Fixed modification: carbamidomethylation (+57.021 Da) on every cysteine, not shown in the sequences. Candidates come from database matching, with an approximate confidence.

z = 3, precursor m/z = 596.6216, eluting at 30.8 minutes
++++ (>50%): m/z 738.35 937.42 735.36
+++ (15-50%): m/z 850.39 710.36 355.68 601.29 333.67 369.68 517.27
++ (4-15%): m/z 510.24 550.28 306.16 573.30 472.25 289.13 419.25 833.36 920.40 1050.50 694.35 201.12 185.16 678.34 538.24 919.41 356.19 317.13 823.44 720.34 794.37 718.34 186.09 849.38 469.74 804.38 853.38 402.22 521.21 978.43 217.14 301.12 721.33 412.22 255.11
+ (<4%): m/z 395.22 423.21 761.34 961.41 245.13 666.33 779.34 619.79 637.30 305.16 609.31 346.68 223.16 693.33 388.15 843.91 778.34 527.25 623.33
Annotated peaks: y2 +MR 306.16, y3 +I 419.25, y4 +M 550.28, y5 +Q 678.34, y6 +G 735.36, y7 +N(deam) 850.39, y8 +S 937.42, y9 +I 1050.50, y13^2 794.37, y14^2 +V 843.91, b2 +TV 201.12, b4 +DR 472.25, b5 +E 601.29, b6 +H 738.35, b6^2 369.68, b8^2 +IS 469.74, b9^2 +N(deam) 527.25, b11^2 +GQ 619.79, y2-17 289.13, y3-17 402.22, y6-17 718.34, y7-17 833.36, y8-18 919.41, y8-17 920.40, b6-18 720.34, b6-17 721.33, a5 573.30, a6 710.36, internal GQ 186.09, internal MI-28 217.14, internal MI 245.13, internal N(deam)GQ 301.12, internal GQM 317.13, internal SN(deam)GQ 388.15, internal REH 423.21, internal DREH 538.24
Peptide matches:
1. TVDREHISN(deam)GQMIMR - 0.99
Calculated mass: 1786.8454 Da; Precursor mass error: -1.4 ppm; Explained intensity: 76%; Species: Leishmania mexicana; Measured neutral mass: 1786.843 Da; Residues whose order the peaks leave open: D3-R4, M14-R15

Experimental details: The analysed material came from Leishmania mexicana MHOM/GT/2001/U1103. Protease used: trypsin. Acquisition details: instrument Q Exactive, fragmentation HCD.